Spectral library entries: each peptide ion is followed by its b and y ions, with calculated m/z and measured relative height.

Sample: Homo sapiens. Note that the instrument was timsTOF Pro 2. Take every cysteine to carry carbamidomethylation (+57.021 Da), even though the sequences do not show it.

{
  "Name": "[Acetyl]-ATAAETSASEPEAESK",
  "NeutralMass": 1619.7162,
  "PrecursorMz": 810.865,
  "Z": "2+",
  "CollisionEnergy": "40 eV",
  "masses": [215.103, 286.140, 357.177, 363.187, 434.225, 486.219, 563.267, 587.267, 660.320, 789.362, 876.395, 947.432, 961.411, 1034.464, 1135.511, 1264.554, 1335.591, 1406.628],
  "heights": [18, 53, 53, 28, 24, 54, 9, 46, 100, 20, 62, 85, 9, 34, 49, 42, 46, 9],
  "ann": ["b2", "b3", "b4", "y3", "y4", "b5", "y5", "b6", "y6", "y7", "y8", "y9", "b10", "y10", "y11", "y12", "y13", "y14"]
}

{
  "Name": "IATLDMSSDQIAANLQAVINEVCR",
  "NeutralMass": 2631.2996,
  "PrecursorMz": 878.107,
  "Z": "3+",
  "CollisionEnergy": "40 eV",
  "masses": [286.176, 335.150, 395.697, 434.218, 480.750, 514.287, 563.261, 601.322, 645.328, 677.304, 693.862, 729.380, 732.360, 790.388, 819.392, 889.456, 934.419, 960.493, 994.497, 1062.477, 1088.552, 1175.561, 1201.636, 1246.598, 1315.679, 1317.635, 1386.716, 1431.678, 1457.753],
  "heights": [85, 12, 11, 74, 51, 100, 44, 51, 53, 86, 13, 27, 40, 62, 25, 55, 63, 79, 45, 23, 54, 57, 26, 25, 25, 25, 12, 27, 11],
  "ann": ["b3", "y2", "y6^2", "y3", "y8^2", "b5", "y4", "y10^2", "b6", "y5", "y12^2", "y13^2", "b7", "y6", "b8", "y7", "b9", "y8", "y18^2", "b10", "y9", "b11", "y10", "b12", "y11", "b13", "y12", "b14", "y13"]
}

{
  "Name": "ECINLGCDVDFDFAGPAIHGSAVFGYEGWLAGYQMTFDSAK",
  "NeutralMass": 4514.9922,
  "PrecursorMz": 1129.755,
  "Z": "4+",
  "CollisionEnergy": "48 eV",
  "masses": [218.150, 403.165, 517.208, 567.277, 630.292, 666.319, 668.325, 799.365, 847.344, 927.424, 1061.439, 1090.487, 1138.491, 1147.509, 1176.466, 1218.546, 1223.544, 1297.078, 1325.589, 1331.630, 1402.163, 1500.152, 1574.731],
  "heights": [100, 38, 61, 49, 50, 11, 51, 24, 13, 23, 13, 66, 30, 58, 12, 53, 50, 12, 32, 28, 64, 58, 21],
  "ann": ["y2", "b3", "b4", "y5", "b5", "y12^2", "y6", "y7", "b7", "y8", "b9", "y9", "b21^2", "y10", "b10", "y11", "b23^2", "b24^2", "b25^2", "y12", "y26^2", "b28^2", "y14"]
}

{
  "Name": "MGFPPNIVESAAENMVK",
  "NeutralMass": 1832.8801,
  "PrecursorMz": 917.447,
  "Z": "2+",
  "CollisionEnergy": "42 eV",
  "masses": [433.190, 620.307, 856.439, 1077.525, 1498.757],
  "heights": [83, 32, 63, 100, 61],
  "ann": ["b4", "y5", "b8", "y10", "y14"]
}

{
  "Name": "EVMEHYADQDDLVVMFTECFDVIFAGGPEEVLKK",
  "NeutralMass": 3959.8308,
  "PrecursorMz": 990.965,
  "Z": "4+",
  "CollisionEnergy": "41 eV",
  "masses": [360.159, 487.360, 667.254, 723.796, 789.324, 822.864, 904.966, 969.487, 1093.546, 1159.066, 1174.647, 1208.600, 1258.134, 1333.500, 1446.584],
  "heights": [22, 10, 100, 39, 8, 54, 34, 19, 19, 40, 8, 10, 8, 8, 20],
  "ann": ["b3", "y4", "b11^2", "b12^2", "b6", "b14^2", "y16^2", "y17^2", "y19^2", "y20^2", "y11", "y21^2", "y22^2", "b11", "b12"]
}

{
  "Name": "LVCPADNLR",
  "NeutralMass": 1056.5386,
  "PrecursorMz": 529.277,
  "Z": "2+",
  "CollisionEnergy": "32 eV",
  "masses": [288.203, 373.190, 402.246, 517.273, 588.310, 685.363, 845.393, 944.462],
  "heights": [9, 6, 35, 26, 22, 100, 26, 8],
  "ann": ["y2", "b3", "y3", "y4", "y5", "y6", "y7", "y8"]
}

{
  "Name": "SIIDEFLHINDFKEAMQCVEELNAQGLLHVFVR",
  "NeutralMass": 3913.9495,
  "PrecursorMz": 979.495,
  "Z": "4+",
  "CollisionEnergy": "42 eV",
  "masses": [329.195, 421.256, 520.324, 570.338, 657.383, 705.345, 770.467, 786.906, 940.573, 942.493, 1096.511, 1139.668, 1146.045, 1182.615, 1253.711, 1275.088, 1297.642, 1309.665, 1366.795, 1367.178, 1629.794],
  "heights": [20, 20, 61, 22, 45, 73, 76, 100, 20, 43, 29, 24, 96, 45, 24, 27, 25, 20, 20, 73, 45],
  "ann": ["y5^2", "y3", "y4", "y10^2", "y5", "b6", "y6", "b13^2", "y8", "y16^2", "b18^2", "y10", "b19^2", "b10", "y11", "b21^2", "b11", "y22^2", "y12", "y23^2", "b28^2"]
}

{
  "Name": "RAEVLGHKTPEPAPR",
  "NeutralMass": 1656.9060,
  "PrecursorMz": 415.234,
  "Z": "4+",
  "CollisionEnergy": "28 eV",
  "masses": [175.119, 272.172, 343.209, 357.188, 382.214, 440.262, 446.262, 456.257, 496.785, 569.304, 569.341, 626.362, 666.357, 763.421, 767.405, 891.516, 895.500],
  "heights": [50, 47, 28, 38, 14, 100, 68, 52, 36, 6, 42, 42, 20, 11, 25, 5, 30],
  "ann": ["y1", "y2", "y3", "b3", "b7^2", "y4", "b8^2", "b4", "b9^2", "y5", "b5", "b6", "y6", "b7", "y7", "b8", "y8"]
}

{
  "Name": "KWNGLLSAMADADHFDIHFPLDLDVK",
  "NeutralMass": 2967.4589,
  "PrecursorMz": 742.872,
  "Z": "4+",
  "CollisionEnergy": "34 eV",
  "masses": [246.181, 400.227, 589.319, 598.837, 599.330, 798.414, 799.446, 799.456, 870.483, 943.449, 946.524, 948.960, 984.479, 1011.978, 1373.652],
  "heights": [14, 100, 17, 49, 74, 19, 60, 34, 77, 36, 56, 34, 30, 30, 14],
  "ann": ["y2", "b7^2", "y5", "y10^2", "b5", "y13^2", "b7", "y7", "b8", "b17^2", "y8", "y16^2", "y17^2", "b18^2", "b13"]
}

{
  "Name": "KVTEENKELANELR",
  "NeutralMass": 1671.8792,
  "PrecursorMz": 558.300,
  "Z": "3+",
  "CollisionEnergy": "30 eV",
  "masses": [288.203, 329.218, 415.224, 417.246, 458.261, 479.746, 486.777, 531.289, 536.288, 543.799, 571.806, 587.304, 602.326, 608.320, 672.841, 693.349, 701.346, 715.410, 723.365, 772.899, 829.441, 844.452, 958.484, 972.547, 1071.568, 1086.590, 1142.605, 1215.633],
  "heights": [36, 13, 21, 17, 5, 13, 38, 86, 28, 18, 23, 17, 100, 42, 28, 5, 9, 70, 39, 8, 17, 85, 8, 15, 8, 19, 13, 18],
  "ann": ["y2", "b3", "b7^2", "y3", "b4", "b8^2", "y8^2", "y4", "b9^2", "y9^2", "b10^2", "b5", "y5", "y10^2", "y11^2", "b12^2", "b6", "y6", "y12^2", "y13^2", "b7", "y7", "b8", "y8", "b9", "y9", "b10", "y10"]
}

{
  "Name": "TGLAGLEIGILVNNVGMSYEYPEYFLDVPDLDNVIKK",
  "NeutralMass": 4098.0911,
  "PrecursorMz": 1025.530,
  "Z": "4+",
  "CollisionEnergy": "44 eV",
  "masses": [272.160, 513.303, 642.346, 755.430, 812.451, 925.535, 953.004, 1034.536, 1099.057, 1140.662, 1224.104, 1318.135, 1368.773],
  "heights": [46, 20, 19, 98, 100, 52, 59, 20, 22, 19, 54, 39, 39],
  "ann": ["b3", "b6", "b7", "b8", "b9", "b10", "y16^2", "y17^2", "y18^2", "y10", "y20^2", "y22^2", "y12"]
}

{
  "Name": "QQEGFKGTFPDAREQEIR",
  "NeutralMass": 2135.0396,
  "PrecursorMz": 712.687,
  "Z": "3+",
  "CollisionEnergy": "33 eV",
  "masses": [288.203, 386.167, 451.246, 557.286, 618.288, 630.820, 709.855, 773.902, 875.947, 924.929, 940.469, 1004.498, 1023.489, 1235.569],
  "heights": [14, 62, 77, 67, 33, 72, 77, 51, 100, 62, 65, 14, 49, 13],
  "ann": ["y2", "b3", "y7^2", "y9^2", "b11^2", "y10^2", "y12^2", "y13^2", "y15^2", "b16^2", "y16^2", "y17^2", "b9", "b11"]
}